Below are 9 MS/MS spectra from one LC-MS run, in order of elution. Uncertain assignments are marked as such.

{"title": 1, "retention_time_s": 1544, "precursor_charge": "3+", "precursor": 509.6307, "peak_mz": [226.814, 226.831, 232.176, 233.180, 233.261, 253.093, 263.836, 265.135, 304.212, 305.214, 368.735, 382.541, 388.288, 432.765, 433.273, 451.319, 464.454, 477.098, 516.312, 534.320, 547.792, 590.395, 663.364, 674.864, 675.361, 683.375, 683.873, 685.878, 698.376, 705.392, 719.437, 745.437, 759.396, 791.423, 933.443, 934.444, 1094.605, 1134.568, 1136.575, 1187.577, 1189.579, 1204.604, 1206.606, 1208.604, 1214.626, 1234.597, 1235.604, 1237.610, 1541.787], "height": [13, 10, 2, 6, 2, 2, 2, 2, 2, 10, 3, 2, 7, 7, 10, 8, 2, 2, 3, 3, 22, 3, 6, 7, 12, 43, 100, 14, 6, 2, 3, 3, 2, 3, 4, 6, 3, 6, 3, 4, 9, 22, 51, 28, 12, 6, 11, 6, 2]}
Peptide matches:
- (tmtpro)-QTEQERK(tmtpro) (prob. 90%)
Error: -0.4 ppm; Backbone bonds with an ion: 6 of 6; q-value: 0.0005; Order not fixed by the main ion series: none
Explained peaks: 304.212 (y(2)(2+)); 305.214 (tag ion); 368.735 (y(3)(2+)); 432.765 (y(4)(2+)); 433.273 (b(1)); 451.319 (y(1)); 516.312 (b(2)-H2O); 534.320 (b(2)); 590.395 (y(2)-NH3); 663.364 (b(3)); 719.437 (y(3)-NH3); 791.423 (b(4)); 1094.605 (y(6))

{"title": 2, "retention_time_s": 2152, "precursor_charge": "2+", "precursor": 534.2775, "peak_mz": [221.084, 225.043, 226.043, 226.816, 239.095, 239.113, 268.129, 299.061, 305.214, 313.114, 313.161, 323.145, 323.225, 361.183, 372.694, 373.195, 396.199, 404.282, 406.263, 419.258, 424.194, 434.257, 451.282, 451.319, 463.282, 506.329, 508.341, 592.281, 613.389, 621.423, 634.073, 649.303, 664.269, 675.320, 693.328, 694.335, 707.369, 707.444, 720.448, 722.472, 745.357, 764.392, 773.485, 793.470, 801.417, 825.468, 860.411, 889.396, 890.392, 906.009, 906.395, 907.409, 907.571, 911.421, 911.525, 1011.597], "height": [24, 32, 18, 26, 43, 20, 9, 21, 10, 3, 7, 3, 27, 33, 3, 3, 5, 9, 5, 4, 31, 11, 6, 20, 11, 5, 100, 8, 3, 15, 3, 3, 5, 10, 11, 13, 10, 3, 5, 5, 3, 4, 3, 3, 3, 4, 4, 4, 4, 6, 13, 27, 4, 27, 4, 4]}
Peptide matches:
- (tmtpro)-VMGDGER (prob. 75%)
- something unlisted (prob. 25%)
Explained peaks: 305.214 (tag ion); 361.183 (y(3)); 404.282 (b(1)); 664.269 (y(6)); 707.369 (b(4)); 764.392 (b(5))

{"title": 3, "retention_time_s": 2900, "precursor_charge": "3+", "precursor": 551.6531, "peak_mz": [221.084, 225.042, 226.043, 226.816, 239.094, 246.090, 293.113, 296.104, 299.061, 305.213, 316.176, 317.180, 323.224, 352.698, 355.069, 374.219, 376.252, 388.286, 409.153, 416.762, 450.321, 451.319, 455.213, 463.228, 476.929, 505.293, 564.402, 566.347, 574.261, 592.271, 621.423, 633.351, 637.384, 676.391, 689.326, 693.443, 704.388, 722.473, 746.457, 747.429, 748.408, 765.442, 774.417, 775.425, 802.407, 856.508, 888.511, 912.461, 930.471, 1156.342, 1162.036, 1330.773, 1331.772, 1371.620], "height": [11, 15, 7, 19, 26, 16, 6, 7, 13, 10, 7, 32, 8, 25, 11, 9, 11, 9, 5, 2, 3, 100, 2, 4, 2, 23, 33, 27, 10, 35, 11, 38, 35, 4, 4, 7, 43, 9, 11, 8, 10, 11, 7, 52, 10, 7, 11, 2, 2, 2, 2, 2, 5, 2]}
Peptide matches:
- (tmtpro)-AEQAALQADK(tmtpro) (prob. 99%)
Error: -0.9 ppm; Backbone bonds with an ion: 9 of 9; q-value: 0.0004; Order not fixed by the main ion series: none
Explained peaks: 305.213 (tag ion); 374.219 (y(4)-H2O(2+)); 376.252 (b(1)); 451.319 (y(1)); 505.293 (b(2)); 566.347 (y(2)); 633.351 (b(3)); 637.384 (y(3)); 676.391 (a(4)); 704.388 (b(4)); 747.429 (y(4)-H2O); 748.408 (y(4)-NH3); 765.442 (y(4)); 775.425 (b(5)); 888.511 (b(6))

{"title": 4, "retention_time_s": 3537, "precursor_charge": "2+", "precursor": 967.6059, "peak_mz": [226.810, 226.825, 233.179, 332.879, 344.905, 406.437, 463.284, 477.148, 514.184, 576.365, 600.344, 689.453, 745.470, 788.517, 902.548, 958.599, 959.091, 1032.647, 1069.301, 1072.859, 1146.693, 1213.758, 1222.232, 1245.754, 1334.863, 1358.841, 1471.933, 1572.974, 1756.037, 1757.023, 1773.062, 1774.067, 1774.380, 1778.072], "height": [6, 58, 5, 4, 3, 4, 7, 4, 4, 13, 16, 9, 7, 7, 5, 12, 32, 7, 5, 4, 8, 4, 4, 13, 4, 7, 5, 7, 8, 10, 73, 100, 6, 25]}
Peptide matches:
- (tmtpro)-GTLIVNK(tmtpro)PQSLR (prob. 99%)
Error: +0.1 ppm; Backbone bonds with an ion: 7 of 11; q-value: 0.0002; Order not fixed by the main ion series: P8-R12
Explained peaks: 463.284 (b(2)); 576.365 (b(3)); 600.344 (y(5)); 689.453 (b(4)); 788.517 (b(5)); 902.548 (b(6)); 958.599 (parent-H2O(2+)); 959.091 (parent-NH3(2+)); 1032.647 (y(6)); 1146.693 (y(7)); 1245.754 (y(8)); 1334.863 (b(7)); 1358.841 (y(9)); 1471.933 (y(10)); 1572.974 (y(11))

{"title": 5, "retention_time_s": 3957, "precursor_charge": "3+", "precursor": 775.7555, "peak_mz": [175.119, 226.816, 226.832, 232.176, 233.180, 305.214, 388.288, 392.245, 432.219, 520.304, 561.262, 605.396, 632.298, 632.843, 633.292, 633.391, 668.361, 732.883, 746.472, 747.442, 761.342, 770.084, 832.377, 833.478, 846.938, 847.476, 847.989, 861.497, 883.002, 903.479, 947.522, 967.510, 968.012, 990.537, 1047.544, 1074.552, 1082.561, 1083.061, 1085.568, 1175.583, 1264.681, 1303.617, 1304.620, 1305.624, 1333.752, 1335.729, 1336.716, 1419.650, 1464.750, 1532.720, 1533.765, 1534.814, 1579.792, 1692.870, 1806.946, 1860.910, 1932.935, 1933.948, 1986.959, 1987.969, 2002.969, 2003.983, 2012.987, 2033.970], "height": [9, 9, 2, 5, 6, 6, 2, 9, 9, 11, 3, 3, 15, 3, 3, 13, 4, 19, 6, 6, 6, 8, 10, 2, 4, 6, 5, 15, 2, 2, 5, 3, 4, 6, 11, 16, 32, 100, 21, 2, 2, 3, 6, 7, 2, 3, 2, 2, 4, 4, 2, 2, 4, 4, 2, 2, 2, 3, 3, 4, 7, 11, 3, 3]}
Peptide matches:
- (tmtpro)-SQILDEAK(tmtpro)AEAEQER (prob. 99%)
Error: -1.0 ppm; Backbone bonds with an ion: 13 of 14; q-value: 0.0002; Order not fixed by the main ion series: Q13-E14
Explained peaks: 175.119 (y(1)); 305.214 (tag ion); 392.245 (b(1)); 432.219 (y(3)); 520.304 (b(2)); 561.262 (y(4)); 605.396 (a(3)); 632.298 (y(5)); 632.843 (y(8)(2+)); 633.391 (b(3)); 668.361 (y(9)(2+)); 732.883 (y(10)(2+)); 746.472 (b(4)); 747.442 (b(8)(2+)); 761.342 (y(6)); 770.084 (parent-NH3(3+)); 832.377 (y(7)); 846.938 (y(12)(2+)); 847.476 (b(10)(2+)); 861.497 (b(5)); 883.002 (b(11)(2+)); 903.479 (y(13)(2+)); 947.522 (b(12)(2+)); 967.510 (y(14)(2+)); 968.012 (y(14)(2+) iso1); 990.537 (b(6)); 1264.681 (y(8)); 1464.750 (y(10)); 1579.792 (y(11)); 1692.870 (y(12))

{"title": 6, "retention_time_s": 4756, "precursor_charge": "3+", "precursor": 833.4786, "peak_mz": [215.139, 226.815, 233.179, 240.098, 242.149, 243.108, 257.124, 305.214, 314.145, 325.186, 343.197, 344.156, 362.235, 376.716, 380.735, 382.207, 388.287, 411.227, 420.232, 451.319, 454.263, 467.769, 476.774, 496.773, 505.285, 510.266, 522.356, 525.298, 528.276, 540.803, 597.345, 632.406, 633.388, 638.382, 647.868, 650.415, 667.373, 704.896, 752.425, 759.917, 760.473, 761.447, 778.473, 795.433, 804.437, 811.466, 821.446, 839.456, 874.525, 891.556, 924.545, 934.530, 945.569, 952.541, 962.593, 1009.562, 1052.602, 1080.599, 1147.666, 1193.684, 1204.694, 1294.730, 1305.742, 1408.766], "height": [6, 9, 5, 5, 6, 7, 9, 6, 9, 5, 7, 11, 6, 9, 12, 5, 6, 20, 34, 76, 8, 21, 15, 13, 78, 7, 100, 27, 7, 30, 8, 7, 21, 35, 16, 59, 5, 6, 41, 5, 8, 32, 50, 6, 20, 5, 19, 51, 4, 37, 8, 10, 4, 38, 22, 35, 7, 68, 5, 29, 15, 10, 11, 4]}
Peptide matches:
- (tmtpro)-GYINSLGALTGGQALQQAK(tmtpro) (prob. 99%)
Error: -0.4 ppm; Backbone bonds with an ion: 18 of 18; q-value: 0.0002; Order not fixed by the main ion series: none
Explained peaks: 215.139 (int. LT); 242.149 (int. LQ); 243.108 (int. GGQ); 257.124 (int. QQ); 305.214 (tag ion); 314.145 (int. GGQA); 343.197 (int. GALT); 344.156 (int. TGGQ); 362.235 (b(1)); 451.319 (y(1)); 522.356 (y(2)); 525.298 (b(2)); 632.406 (y(3)-H2O); 633.388 (y(3)-NH3); 638.382 (b(3)); 650.415 (y(3)); 752.425 (b(4)); 761.447 (y(4)-NH3); 778.473 (y(4)); 811.466 (a(5)); 821.446 (b(5)-H2O); 839.456 (b(5)); 874.525 (y(5)-NH3); 891.556 (y(5)); 924.545 (a(6)); 934.530 (b(6)-H2O); 945.569 (y(6)-NH3); 952.541 (b(6)); 962.593 (y(6)); 1009.562 (b(7)); 1052.602 (a(8)); 1080.599 (b(8)); 1147.666 (y(8)); 1193.684 (b(9)); 1204.694 (y(9)); 1294.730 (b(10)); 1305.742 (y(10)); 1408.766 (b(12))

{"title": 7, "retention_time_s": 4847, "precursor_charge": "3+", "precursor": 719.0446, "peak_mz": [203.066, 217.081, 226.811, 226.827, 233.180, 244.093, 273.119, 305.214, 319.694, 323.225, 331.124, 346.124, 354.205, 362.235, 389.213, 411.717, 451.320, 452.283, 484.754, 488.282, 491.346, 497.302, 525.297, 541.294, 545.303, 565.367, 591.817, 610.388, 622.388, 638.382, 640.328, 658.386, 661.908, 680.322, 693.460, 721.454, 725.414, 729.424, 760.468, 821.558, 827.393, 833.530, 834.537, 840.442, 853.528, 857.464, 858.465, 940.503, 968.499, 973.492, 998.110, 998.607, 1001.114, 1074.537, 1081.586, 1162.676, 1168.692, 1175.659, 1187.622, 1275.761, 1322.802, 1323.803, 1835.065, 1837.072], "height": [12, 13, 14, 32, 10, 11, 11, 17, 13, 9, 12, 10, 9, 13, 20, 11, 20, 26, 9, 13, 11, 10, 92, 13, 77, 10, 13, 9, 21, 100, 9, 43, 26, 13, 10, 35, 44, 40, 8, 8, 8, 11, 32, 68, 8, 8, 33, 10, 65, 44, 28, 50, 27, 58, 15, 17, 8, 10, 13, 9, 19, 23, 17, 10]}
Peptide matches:
- (tmtpro)-GYISDQLTDEAIGVVDR (prob. 99%)
Error: -0.4 ppm; Backbone bonds with an ion: 14 of 16; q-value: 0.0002; Order not fixed by the main ion series: V15-R17
Explained peaks: 203.066 (int. SD); 217.081 (int. TD); 244.093 (int. DQ); 273.119 (y(2)-NH3); 305.214 (tag ion); 331.124 (int. SDQ); 346.124 (int. TDE); 362.235 (b(1)); 389.213 (y(3)); 488.282 (y(4)); 497.302 (a(2)); 525.297 (b(2)); 545.303 (y(5)); 610.388 (a(3)); 638.382 (b(3)); 658.386 (y(6)); 725.414 (b(4)); 729.424 (y(7)); 840.442 (b(5)); 858.465 (y(8)); 940.503 (a(6)); 968.499 (b(6)); 973.492 (y(9)); 1074.537 (y(10)); 1081.586 (b(7)); 1187.622 (y(11))
Probably mixed in: (tmtpro)-FLGVLPEDVK(tmtpro)K(tmtpro)/3 at m/z 719.79, with 451.320 (y(1)); 565.367 (b(2)); 622.388 (b(3)); 721.454 (b(4)); 834.537 (b(5)); 1175.659 (b(8)); 1323.803 (y(6))

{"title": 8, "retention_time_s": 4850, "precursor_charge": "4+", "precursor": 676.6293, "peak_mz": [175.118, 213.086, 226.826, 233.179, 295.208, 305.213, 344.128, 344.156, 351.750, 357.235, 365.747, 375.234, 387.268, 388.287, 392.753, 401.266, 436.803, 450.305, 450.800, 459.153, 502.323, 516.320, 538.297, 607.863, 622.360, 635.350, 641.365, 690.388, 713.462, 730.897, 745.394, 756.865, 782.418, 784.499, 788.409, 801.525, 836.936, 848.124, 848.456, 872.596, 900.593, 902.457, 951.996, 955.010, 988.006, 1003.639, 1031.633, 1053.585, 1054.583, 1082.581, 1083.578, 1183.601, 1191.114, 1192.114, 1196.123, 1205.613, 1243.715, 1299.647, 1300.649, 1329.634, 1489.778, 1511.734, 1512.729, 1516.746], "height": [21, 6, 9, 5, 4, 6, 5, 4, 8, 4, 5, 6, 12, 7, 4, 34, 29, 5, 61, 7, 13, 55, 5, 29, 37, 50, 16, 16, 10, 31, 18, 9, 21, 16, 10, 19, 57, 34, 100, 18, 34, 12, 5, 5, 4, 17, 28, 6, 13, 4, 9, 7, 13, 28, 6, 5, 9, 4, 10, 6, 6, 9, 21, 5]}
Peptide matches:
- (tmtpro)-RGVLAVMPDMDK(tmtpro)FPYTVR (prob. 99%)
Error: -0.6 ppm; Backbone bonds with an ion: 12 of 17; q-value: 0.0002; Order not fixed by the main ion series: R1-L4, M10-D11, T16-V17
Explained peaks: 175.118 (y(1)); 213.086 (int. PD); 305.213 (tag ion); 344.128 (int. MPD); 357.235 (b(4)-NH3(2+)); 365.747 (b(4)(2+)); 375.234 (y(3)); 392.753 (b(5)-NH3(2+)); 401.266 (b(5)(2+)); 450.800 (b(6)(2+)); 459.153 (int. PDMD); 516.320 (b(7)(2+)); 538.297 (y(4)); 607.863 (y(7)(2+)); 622.360 (b(9)(2+)); 635.350 (y(5)); 641.365 (b(12)(3+)); 690.388 (b(13)(3+)); 713.462 (b(4)-NH3); 730.897 (y(9)(2+)); 745.394 (b(11)(2+)); 782.418 (y(6)); 784.499 (b(5)-NH3); 788.409 (y(10)(2+)); 801.525 (b(5)); 836.936 (y(11)(2+)); 872.596 (a(6)); 900.593 (b(6)); 902.457 (y(12)(2+)); 951.996 (y(13)(2+)); 1003.639 (a(7)); 1031.633 (b(7)); 1243.715 (b(9)); 1489.778 (b(11))

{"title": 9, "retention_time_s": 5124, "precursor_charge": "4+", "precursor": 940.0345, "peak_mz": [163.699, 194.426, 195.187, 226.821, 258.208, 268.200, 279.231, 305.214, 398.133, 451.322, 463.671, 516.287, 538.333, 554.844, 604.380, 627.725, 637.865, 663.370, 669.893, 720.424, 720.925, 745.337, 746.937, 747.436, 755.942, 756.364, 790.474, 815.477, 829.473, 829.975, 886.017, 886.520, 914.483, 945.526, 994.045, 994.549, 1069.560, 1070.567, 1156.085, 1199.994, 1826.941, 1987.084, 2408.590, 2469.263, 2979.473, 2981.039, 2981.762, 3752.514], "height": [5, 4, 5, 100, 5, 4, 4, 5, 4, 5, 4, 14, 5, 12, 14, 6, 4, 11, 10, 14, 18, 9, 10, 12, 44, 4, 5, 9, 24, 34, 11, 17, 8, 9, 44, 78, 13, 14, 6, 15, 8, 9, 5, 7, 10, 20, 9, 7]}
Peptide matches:
- (tmtpro)-LK(tmtpro)EEVMTAFIPPYK(tmtpro)QPLVEDNNIR (prob. 90%)
Error: -0.5 ppm; Backbone bonds with an ion: 10 of 23; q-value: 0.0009; Order not fixed by the main ion series: L1-E4, P12-Q15, P16-D20, N21-R24
Explained peaks: 305.214 (tag ion); 516.287 (y(4)); 554.844 (b(4)(2+)); 604.380 (b(5)(2+)); 669.893 (b(6)(2+)); 720.424 (b(7)(2+)); 720.925 (b(7)(2+) iso1); 746.937 (b(8)-H2O(2+)); 747.436 (b(8)-H2O(2+) iso1); 755.942 (b(8)(2+)); 790.474 (int. PPYK(tmtpro)); 829.473 (b(9)(2+)); 829.975 (b(9)(2+) iso1); 886.017 (b(10)(2+)); 886.520 (b(10)(2+) iso1); 945.526 (y(13)(2+)); 994.045 (y(14)(2+)); 994.549 (y(14)(2+) iso1); 1069.560 (y(9)); 1070.567 (y(9) iso1); 1987.084 (y(14))

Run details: The digest was prepared with trypsin. Instrument | Orbitrap Fusion Lumos.